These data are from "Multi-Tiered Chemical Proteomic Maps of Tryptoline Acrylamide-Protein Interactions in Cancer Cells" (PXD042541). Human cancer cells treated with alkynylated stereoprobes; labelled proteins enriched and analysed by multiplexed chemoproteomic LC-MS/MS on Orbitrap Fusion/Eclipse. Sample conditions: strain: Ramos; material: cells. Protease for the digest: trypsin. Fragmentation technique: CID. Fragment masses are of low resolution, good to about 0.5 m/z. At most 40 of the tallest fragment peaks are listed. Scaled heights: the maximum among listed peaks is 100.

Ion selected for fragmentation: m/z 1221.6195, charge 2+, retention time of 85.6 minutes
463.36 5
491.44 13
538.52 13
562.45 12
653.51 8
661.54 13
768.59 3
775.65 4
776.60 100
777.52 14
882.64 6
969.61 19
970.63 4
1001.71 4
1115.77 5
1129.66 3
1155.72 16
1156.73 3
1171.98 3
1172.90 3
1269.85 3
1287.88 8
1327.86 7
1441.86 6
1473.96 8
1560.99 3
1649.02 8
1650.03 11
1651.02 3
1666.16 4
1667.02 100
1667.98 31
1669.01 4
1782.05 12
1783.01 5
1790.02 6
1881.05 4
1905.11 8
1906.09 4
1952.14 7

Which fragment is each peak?
- y2, 538.52
- y3, 653.51
- y4, 768.59
- y5, 882.64
- y6, 969.61
- y7, 1155.72
- y9, 1327.86
- y10, 1441.86
- y12, 1667.02
- y13, 1782.05
- y14, 1881.05
- y15, 1952.14
- b1, 491.44
- b2, 562.45
- b3, 661.54
- b4, 776.60
- b6, 1001.71
- b7, 1115.77
- b9, 1287.88
- b10, 1473.96
- b11, 1560.99
- b13, 1790.02
- b14, 1905.11
- y12-H2O, 1649.02
- y12-NH3, 1650.03
- b9-H2O, 1269.85
- a1, 463.36
- b4 isotope, 777.52
- y6 isotope, 970.63
- y7 isotope, 1156.73
- y12-NH3 isotope, 1651.02
- y12 isotope, 1667.98
- y13 isotope, 1783.01
- b14 isotope, 1906.09

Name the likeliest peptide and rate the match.
(tmtpro)-WAVDPQNTAWSNDDSK(tmtpro)
Probability correct: 99%
Other possibilities: none

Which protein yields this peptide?
PIN2/TERF1-interacting telomerase inhibitor 1 (PINX1, Q96BK5), residues 13 to 28.